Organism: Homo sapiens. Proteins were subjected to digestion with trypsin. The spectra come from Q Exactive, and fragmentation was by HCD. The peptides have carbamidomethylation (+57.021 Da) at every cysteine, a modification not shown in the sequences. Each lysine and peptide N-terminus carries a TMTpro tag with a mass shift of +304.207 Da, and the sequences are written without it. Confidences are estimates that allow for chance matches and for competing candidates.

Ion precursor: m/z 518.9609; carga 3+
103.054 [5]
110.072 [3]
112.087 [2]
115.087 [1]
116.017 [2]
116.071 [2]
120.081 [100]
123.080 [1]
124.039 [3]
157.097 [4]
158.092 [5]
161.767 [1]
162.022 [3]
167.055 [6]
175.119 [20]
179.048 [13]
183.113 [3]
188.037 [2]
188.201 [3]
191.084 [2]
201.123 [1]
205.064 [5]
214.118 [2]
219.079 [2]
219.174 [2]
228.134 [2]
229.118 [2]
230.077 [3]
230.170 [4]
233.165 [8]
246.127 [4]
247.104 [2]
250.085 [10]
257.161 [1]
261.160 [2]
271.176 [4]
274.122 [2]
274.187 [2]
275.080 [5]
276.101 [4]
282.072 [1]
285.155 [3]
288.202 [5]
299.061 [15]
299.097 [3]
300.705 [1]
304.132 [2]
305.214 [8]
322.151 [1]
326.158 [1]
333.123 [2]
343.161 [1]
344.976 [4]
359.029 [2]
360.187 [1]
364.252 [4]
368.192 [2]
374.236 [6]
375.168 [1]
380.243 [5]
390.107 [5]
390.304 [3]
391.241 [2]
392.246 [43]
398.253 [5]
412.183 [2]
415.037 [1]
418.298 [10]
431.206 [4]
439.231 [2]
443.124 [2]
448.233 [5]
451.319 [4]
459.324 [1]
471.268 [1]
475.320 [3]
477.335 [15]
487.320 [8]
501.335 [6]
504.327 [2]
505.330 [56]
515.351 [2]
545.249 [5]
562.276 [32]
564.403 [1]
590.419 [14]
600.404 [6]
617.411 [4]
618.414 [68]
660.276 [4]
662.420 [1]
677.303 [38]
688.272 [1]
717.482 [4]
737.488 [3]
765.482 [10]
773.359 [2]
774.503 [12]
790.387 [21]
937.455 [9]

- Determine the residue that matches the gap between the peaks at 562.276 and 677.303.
  The spacing of 115.027 matches aspartate (D), whose residue mass is 115.027.

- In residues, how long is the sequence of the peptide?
  The peptide has 10 residues.

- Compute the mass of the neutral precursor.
  Taking the proton mass 1.00728 off the m/z and then multiplying by 3 gives 1553.861 Da.

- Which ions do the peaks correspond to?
  112.087 [immonium R-NH3], 120.081 [immonium F], 158.092 [y1-NH3], 175.119 [y1], 201.123 [LD-CO internal], 229.118 [LD internal], 230.077 [DN internal], 233.165 [LF-CO internal], 246.127 [CL-CO internal], 261.160 [LF internal], 271.176 [y2-NH3], 274.122 [CL internal], 275.080 [NC internal], 288.202 [y2], 305.214 [cleaved tag], 343.161 [LDN internal], 364.252 [a1], 390.107 [DNC internal], 392.246 [b1], 431.206 [y3-NH3], 448.233 [y3], 477.335 [a2], 487.320 [b2-H2O], 505.330 [b2], 545.249 [y4-NH3], 562.276 [y4], 590.419 [a3], 600.404 [b3-H2O], 618.414 [b3], 660.276 [y5-NH3], 677.303 [y5], 737.488 [a4], 765.482 [b4], 773.359 [y6-NH3], 790.387 [y6], 937.455 [y7]

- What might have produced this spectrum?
  SLLFLDNCLR
P(correct): 99%

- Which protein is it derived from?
  Queuine tRNA-ribosyltransferase accessory subunit 2 (QTRT2, Q9H974), residues 167 to 176.

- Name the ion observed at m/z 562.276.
  Ion y4 is the peak at m/z 562.276: the last 4 residues (NCLR), charge 1+.